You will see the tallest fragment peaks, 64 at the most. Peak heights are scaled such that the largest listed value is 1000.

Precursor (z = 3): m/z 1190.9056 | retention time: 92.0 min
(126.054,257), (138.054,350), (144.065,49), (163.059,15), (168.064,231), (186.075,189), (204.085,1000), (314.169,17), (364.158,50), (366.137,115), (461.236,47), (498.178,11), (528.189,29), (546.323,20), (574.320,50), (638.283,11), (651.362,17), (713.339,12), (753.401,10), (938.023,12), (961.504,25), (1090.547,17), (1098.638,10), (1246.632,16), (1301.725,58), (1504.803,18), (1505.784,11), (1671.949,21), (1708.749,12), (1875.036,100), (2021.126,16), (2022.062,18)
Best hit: ALEFLPGANLTATLLK with an N-glycan of about 1899 Da, composition not settled, 90%
Fragment ions: {"138.054": "oxonium HexNAc fragment", "144.065": "oxonium HexNAc fragment", "168.064": "oxonium HexNAc-2H2O", "186.075": "oxonium HexNAc-H2O", "204.085": "oxonium HexNAc", "314.169": "b3", "366.137": "oxonium HexHexNAc", "461.236": "b4", "528.189": "oxonium Hex2HexNAc", "574.320": "b5", "938.023": "Y1^2", "1098.638": "y11", "1671.949": "Y0", "1875.036": "Y1", "2021.126": "Y1+Fuc"}

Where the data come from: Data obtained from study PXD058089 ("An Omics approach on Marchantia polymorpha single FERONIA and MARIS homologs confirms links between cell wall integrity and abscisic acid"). Taxon: Marchantia polymorpha. Sample conditions: run type: fraction series; material: thallus with rhizoids; pooled conditions: Tak-1, Tak-2, Mpfer-1, Mpmri-1; extract: strong cation exchange fractionation; fraction: SCX fraction 5. The sample was digested using trypsin. These are HCD spectra acquired on Q Exactive Plus.